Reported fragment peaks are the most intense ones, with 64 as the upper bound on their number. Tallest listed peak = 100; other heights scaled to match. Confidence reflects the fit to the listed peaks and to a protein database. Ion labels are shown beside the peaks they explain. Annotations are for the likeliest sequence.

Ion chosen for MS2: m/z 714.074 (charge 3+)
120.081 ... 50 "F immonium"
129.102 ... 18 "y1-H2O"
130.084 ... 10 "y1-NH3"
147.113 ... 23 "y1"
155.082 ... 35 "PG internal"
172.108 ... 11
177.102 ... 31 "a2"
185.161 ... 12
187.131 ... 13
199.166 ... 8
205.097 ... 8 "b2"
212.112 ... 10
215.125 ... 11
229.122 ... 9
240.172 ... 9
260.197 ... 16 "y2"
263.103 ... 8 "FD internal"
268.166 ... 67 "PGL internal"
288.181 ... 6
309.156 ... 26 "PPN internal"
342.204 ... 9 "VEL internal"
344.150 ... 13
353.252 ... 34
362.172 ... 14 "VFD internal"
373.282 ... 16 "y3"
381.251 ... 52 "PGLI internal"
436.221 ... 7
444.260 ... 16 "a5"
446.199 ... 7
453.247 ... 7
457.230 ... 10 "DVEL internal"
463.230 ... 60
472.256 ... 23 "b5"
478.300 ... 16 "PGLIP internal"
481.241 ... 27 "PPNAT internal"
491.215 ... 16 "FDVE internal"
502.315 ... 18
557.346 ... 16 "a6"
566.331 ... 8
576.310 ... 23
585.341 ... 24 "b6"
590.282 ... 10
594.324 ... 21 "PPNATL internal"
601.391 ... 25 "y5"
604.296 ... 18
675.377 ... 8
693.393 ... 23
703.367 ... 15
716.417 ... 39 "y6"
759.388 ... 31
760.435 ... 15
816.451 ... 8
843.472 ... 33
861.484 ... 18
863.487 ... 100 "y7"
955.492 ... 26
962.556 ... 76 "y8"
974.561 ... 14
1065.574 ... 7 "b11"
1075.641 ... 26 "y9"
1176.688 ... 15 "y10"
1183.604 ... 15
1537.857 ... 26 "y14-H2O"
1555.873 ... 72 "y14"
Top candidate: GFPGLIPPNATLVFDVELLK (prob. 0.99)
Modified residues: none; Monoisotopic mass: 2139.1980 Da; Share of listed intensity explained: 65%; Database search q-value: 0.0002

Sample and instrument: Digestion enzyme: trypsin.